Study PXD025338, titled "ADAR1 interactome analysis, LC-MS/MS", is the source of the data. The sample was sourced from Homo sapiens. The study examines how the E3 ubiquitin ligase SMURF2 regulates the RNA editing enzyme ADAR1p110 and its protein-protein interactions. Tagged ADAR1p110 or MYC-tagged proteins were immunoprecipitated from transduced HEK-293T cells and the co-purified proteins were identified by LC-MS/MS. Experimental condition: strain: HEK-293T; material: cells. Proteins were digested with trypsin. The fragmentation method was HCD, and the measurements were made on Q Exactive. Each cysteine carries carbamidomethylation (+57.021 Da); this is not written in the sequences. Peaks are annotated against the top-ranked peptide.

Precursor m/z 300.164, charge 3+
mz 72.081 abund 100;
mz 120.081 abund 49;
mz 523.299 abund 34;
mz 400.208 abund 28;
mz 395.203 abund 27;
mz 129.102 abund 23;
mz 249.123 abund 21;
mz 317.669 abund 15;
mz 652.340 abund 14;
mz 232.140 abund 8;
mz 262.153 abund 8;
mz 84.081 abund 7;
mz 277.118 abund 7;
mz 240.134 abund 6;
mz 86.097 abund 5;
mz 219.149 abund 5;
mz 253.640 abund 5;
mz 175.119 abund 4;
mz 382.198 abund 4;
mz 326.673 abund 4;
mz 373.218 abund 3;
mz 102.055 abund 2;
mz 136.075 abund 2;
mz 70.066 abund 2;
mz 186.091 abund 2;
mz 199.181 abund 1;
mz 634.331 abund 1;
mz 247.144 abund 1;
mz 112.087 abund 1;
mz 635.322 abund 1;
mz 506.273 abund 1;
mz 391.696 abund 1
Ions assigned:
72.081 V immonium
84.081 K-17 immonium
102.055 E immonium
112.087 R-17 immonium
120.081 F immonium
136.075 Y immonium
175.119 y1
219.149 a2
232.140 y2
247.144 b2
249.123 internal FE-28
253.640 y4-17(2+)
262.153 y4(2+)
277.118 internal FE
317.669 y5-18(2+)
326.673 y5(2+)
391.696 y6-17(2+)
395.203 y3
400.208 y6(2+)
506.273 y4-17
523.299 y4
634.331 y5-18
652.340 y5
Likeliest peptide: VFEKYGR
Certainty: almost certain, 99%
Other contenders: -
Modifications: none | Molecular formula: C42H63N11O11 | Backbone bonds with an ion: 6 of 6 | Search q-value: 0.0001 | Measured neutral mass: 897.470 Da